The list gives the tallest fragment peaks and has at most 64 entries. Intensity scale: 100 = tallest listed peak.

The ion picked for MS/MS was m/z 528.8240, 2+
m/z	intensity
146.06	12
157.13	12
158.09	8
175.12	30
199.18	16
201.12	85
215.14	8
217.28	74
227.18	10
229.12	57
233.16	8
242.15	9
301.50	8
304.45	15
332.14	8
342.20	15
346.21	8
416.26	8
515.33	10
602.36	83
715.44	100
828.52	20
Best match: DLILSVLQR
Probability correct: 0.99
Mods: none | Formula: C47H85N13O14 | Precursor error: -0.4 ppm | Share of listed intensity explained: 71% | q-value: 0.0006 | Neutral mass: 1055.633 Da | Residues the ladder does not order: D1-L2, L7-Q8
Marked peaks:
* 715.44 = y6
* 201.12 = a2
* 602.36 = y5
* 229.12 = b2
* 175.12 = y1
* 199.18 = internal LI-28
* 342.20 = b3
* 227.18 = internal LI
* 515.33 = y4
* 242.15 = internal LQ
* 158.09 = y1-17
* 416.26 = y3

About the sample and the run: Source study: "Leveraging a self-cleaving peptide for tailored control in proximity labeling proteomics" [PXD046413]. The specimen is from Homo sapiens. Sample conditions: material: cells; extract: streptavidin pull-down of biotinylated proteins. The sample was digested using trypsin. Instrument of acquisition: Q Exactive HF. Note that fragments of known charge are reported as if singly charged.